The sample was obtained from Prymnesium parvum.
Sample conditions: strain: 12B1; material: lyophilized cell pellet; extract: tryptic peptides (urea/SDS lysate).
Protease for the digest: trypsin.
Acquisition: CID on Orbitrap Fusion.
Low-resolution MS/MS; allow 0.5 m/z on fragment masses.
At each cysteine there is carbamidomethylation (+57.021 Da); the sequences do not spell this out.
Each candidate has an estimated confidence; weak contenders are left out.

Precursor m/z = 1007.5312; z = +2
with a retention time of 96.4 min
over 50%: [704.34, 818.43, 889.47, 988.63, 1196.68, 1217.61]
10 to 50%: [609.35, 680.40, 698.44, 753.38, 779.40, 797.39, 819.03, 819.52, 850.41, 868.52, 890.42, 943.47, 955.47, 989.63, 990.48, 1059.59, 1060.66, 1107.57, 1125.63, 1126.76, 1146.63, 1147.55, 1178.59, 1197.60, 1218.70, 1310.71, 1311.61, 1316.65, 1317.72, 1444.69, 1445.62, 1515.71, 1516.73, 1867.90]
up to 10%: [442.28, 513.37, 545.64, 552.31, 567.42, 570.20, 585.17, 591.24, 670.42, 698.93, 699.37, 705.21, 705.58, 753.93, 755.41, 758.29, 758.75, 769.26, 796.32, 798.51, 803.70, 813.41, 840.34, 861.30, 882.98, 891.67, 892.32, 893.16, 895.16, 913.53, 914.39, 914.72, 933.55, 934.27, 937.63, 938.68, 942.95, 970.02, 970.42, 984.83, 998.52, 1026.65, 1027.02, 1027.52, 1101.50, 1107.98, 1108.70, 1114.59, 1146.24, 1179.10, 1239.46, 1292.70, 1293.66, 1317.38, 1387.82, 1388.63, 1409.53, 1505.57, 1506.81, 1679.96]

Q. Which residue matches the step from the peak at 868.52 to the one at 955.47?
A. Spacing 86.95 -> serine (S), residue mass 87.03.

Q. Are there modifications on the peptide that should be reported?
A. Modifications to report: none.

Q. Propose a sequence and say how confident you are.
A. IVAGGTAGAVASAVANPTDLMK [very high, 99%]

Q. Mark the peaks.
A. 552.31: b7-H2O | 570.20: b7 | 609.35: b8-H2O | 670.42: a9 | 680.40: b9-H2O | 698.44: b9 | 704.34: y6 | 705.21: y6 13C | 779.40: b10-H2O | 797.39: b10 | 798.51: b10 13C | 818.43: y7 | 850.41: b11-H2O | 868.52: b11 | 889.47: y8 | 890.42: y8 13C | 955.47: b12 | 970.42: y9-H2O | 988.63: y9 | 989.63: y9 13C | 998.52: p-H2O(2+) | 1026.65: b13 | 1059.59: y10 | 1060.66: y10 13C | 1107.57: b14-H2O | 1125.63: b14 | 1126.76: b14 13C | 1146.63: y11 | 1147.55: y11 13C | 1178.59: b15-H2O | 1196.68: b15 | 1197.60: b15 13C | 1217.61: y12 | 1218.70: y12 13C | 1292.70: b16-H2O | 1310.71: b16 | 1311.61: b16 13C | 1316.65: y13 | 1387.82: y14 | 1388.63: y14 13C | 1444.69: y15 | 1445.62: y15 13C | 1515.71: y16 | 1516.73: y16 13C | 1867.90: b21

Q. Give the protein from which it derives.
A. Uncharacterized protein (AB1Y20_004965, A0AB34J4K9), residues 107 to 128.

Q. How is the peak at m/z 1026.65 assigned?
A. m/z 1026.65 is labelled b13, which refers to the first 13 residues (IVAGGTAGAVASA), charge 1+.

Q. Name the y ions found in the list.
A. y6, y7, y8, y9, y10, y11, y12, y13, y14, y15 and y16.